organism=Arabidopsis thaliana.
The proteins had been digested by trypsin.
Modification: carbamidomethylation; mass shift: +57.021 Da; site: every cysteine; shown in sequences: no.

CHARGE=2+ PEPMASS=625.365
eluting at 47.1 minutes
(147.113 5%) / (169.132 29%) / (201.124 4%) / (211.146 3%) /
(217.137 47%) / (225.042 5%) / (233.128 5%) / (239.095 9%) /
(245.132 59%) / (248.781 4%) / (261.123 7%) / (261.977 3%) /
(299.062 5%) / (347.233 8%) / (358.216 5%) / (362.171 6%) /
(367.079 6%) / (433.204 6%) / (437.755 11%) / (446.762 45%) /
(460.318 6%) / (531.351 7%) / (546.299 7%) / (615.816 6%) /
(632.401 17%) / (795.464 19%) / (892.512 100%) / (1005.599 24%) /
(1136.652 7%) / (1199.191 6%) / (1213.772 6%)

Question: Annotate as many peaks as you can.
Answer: 892.512 [y8], 245.132 [b2], 217.137 [a2], 446.762 [y8^2], 1005.599 [y9], 795.464 [y7], 632.401 [y6], 437.755 [y8-18^2], 347.233 [y3], 1136.652 [y10], 261.123 [internal-PY], 531.351 [y5], 362.171 [internal-PYT], 460.318 [y4], 147.113 [y1], 233.128 [internal-PY-28], 358.216 [b3], 201.124 [internal-LS], 211.146 [internal-LP]

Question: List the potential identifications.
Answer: LMLPYTALSLK 99%

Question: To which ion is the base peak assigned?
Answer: The signal at m/z 892.512 corresponds to y8, namely the last 8 residues (PYTALSLK), charge 1+.

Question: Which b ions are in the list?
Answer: b2 and b3.

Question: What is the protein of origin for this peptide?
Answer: Peter Pan-like protein (PPAN, Q9ASU7), residues 58 to 68; the same sequence is also encoded elsewhere (other genes: 1).

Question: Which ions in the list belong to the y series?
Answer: y1, y3, y4, y5, y6, y7, y8, y9 and y10.